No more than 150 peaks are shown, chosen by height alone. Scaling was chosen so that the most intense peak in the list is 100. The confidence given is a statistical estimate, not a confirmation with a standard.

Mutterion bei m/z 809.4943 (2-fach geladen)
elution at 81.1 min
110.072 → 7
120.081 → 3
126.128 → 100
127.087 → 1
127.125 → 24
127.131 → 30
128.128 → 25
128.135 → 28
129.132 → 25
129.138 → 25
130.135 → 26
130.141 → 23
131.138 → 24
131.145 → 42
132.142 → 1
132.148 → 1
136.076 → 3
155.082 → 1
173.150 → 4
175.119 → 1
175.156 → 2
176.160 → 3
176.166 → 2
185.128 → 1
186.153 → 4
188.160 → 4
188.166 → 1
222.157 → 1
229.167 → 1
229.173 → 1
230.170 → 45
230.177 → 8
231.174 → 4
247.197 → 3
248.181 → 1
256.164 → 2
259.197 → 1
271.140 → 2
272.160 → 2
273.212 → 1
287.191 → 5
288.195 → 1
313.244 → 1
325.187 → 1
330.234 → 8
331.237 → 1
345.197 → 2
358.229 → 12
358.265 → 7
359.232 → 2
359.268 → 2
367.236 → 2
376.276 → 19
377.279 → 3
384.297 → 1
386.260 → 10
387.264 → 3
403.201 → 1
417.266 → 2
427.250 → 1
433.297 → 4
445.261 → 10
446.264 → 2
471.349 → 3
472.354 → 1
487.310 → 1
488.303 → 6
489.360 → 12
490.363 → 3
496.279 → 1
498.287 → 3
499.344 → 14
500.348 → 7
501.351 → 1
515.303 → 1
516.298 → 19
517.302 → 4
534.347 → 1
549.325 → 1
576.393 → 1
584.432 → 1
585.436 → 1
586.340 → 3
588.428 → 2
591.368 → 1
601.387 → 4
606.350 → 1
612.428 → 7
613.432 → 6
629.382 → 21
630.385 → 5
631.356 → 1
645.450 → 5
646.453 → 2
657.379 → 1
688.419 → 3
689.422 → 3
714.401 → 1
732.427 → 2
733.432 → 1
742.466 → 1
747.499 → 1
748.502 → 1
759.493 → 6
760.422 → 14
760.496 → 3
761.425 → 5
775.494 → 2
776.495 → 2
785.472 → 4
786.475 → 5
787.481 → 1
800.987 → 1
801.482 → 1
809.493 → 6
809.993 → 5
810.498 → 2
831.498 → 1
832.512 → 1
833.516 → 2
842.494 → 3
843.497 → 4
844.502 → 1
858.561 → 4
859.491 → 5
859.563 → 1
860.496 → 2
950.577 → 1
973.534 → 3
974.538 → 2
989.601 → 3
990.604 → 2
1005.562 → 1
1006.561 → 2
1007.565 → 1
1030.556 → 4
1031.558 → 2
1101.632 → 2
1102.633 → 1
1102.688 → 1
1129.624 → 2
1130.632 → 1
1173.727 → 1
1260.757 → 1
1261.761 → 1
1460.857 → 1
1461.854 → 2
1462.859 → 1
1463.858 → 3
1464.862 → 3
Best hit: (+229.16)-QSALMVNGVLK(+229.16) 0.99
Modifications: a TMT 6/10/11-plex tag on the N-terminus and a TMT 6/10/11-plex tag on K11
Precursor mass error: +3.2 ppm
Matched intensity: 78%
Bond coverage: 10 of 10
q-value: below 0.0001
Organism: Homo sapiens
Annotated peaks: tag reporter = 126.128, tag ion = 230.170, tag reporter = 131.145, tag reporter = 127.131, tag reporter = 128.135, tag reporter = 130.135, tag reporter = 129.132, tag reporter = 129.138, tag reporter = 128.128, tag reporter = 127.125, tag reporter = 131.138, tag reporter = 130.141, b4 = 629.382, y1 = 376.276, b3 = 516.298, b5 = 760.422, b1 = 358.229, y2 = 489.360, b2 = 445.261, a1 = 330.234, y1-H2O = 358.265, y5 = 759.493, precursor(2+) = 809.493, a3 = 488.303, precursor(2+) M+1 = 809.993, b4 M+1 = 630.385, y4 = 645.450, b6 = 859.491, b5 M+1 = 761.425, b3 M+1 = 517.302, b8 = 1030.556, y6 = 858.561, a4 = 601.387, tag ion M+1 = 231.174, b7 = 973.534, y5 M+1 = 760.496, y2 M+1 = 490.363, y7 = 989.601, y1 M+1 = 377.279, y2-H2O = 471.349, b3-H2O = 498.287, a2 = 417.266, a5 = 732.427, b9 = 1129.624, int(SAL) = 272.160, y1-H2O M+1 = 359.268, int(VNG) = 271.140, b8 M+1 = 1031.558, y3 = 588.428, b6 M+1 = 860.496, y4 M+1 = 646.453, y7 M+1 = 990.604, b2 M+1 = 446.264, a9 = 1101.632, b1 M+1 = 359.232, b7 M+1 = 974.538, precursor(2+) M+2 = 810.498, b2-H2O = 427.250, y6 M+1 = 859.563, y8 = 1102.688, y5-NH3 = 742.466, tag reporter M+1 = 132.148, int(AL) = 185.128, y10 = 1260.757, b9 M+1 = 1130.632, a1 M+1 = 331.237, y10 M+1 = 1261.761, a6 = 831.498, int(SALM) = 403.201, a5 M+1 = 733.432, a9 M+1 = 1102.633, y2-H2O M+1 = 472.354, y9 = 1173.727, tag reporter M+1 = 132.142

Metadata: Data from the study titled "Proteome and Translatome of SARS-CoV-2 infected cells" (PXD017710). The sample was prepared from Homo sapiens. The peptides result from digestion with trypsin. The peptide ions were fragmented by HCD; the mass spectrometer was Q Exactive HF.